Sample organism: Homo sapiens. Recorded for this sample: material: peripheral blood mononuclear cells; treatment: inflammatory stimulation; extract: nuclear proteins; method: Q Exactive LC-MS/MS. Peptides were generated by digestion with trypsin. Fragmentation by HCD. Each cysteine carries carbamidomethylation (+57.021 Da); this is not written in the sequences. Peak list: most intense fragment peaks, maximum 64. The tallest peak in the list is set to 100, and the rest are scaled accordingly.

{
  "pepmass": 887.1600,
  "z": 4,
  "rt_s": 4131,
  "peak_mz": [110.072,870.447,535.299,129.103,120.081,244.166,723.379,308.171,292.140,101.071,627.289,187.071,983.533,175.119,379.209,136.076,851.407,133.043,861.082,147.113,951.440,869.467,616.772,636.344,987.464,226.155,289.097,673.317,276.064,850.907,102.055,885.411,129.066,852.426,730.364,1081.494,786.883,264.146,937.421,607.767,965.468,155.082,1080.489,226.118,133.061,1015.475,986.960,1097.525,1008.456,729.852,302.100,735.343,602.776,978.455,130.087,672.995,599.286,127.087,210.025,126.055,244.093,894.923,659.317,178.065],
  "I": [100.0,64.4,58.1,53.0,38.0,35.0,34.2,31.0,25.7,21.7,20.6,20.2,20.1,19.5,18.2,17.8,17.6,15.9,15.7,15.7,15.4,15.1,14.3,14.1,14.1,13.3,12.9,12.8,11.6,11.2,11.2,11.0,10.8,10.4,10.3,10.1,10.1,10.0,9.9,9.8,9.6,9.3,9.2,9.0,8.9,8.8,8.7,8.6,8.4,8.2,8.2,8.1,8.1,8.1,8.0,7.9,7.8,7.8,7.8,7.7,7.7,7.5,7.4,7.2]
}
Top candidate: LGHAGGNQSDASHLLNQ[+0.9840]SGGAGEDCQIFSTPGHPK
Confidence: 40%
Other candidates: LGHAGGNQSDASHLLNQSGGAGEDCQ[+0.9840]IFSTPGHPK (25%); LGHAGGNQSDASHLLN[+0.9840]QSGGAGEDCQIFSTPGHPK (20%); LGHAGGNQSDASHLLNQSGGAGEDCQIFSTPGHPK with an M+1 precursor (10%)
Explained peaks (best match): 110.072 Imm-H, 870.447 y8, 535.299 y5, 129.103 y1-H2O, 120.081 Imm-F, 244.166 y2, 723.379 y7, 308.171 b3, 292.140 int. PGH, 101.071 Imm-Q, 187.071 int. DA, 983.533 y9, 379.209 b4, 851.407 b17(2+), 133.043 Imm-C(cam), 147.113 y1, 616.772 b13(2+), 636.344 y6, 987.464 b21(2+), 226.155 y2-H2O, 289.097 int. CQ, 673.317 b14(2+), 276.064 int. DC, 102.055 Imm-E, 129.066 int. AG, 852.426 y8-H2O, 786.883 b16(2+), 937.421 b10, 607.767 b13-H2O(2+), 155.082 int. PG, 1080.489 b23(2+), 1008.456 b11, 729.852 b15(2+), 302.100 int. GED, 735.343 b8, 978.455 b21-H2O(2+), 130.087 y1-NH3, 127.087 int. PG-CO, 244.093 int. NQ[+0.9840], 894.923 b18(2+)